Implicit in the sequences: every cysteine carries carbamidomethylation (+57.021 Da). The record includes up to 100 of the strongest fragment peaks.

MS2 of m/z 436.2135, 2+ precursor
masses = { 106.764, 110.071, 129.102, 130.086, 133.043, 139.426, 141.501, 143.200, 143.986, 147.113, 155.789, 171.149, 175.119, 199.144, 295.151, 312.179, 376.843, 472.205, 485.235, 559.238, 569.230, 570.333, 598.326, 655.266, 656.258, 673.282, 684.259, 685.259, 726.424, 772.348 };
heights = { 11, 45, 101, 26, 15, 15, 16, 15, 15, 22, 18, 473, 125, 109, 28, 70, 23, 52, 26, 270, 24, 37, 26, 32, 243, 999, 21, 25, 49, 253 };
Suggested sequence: VVNSCHR (99%)
PTMs: only the fixed ones; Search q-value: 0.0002; Neutral mass: 870.412 Da; Order taken from the database: none
Fragment matches: y_1 +R (175.119) | y_2 +H (312.179) | y_3 +C (472.205) | y_4 +S (559.238) | y_5 +N (673.282) | y_6 +V (772.348) | b_2 +VV (199.144) | y_2-NH3 (295.151) | y_5-H2O (655.266) | y_5-NH3 (656.258) | a_2 (171.149) | immonium H (110.071) | immonium C(cam) (133.043)

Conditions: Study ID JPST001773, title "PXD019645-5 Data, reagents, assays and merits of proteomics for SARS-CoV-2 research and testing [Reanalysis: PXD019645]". Peptides were generated by digestion with trypsin. The mass spectrometer used for acquisition was Orbitrap Fusion Lumos.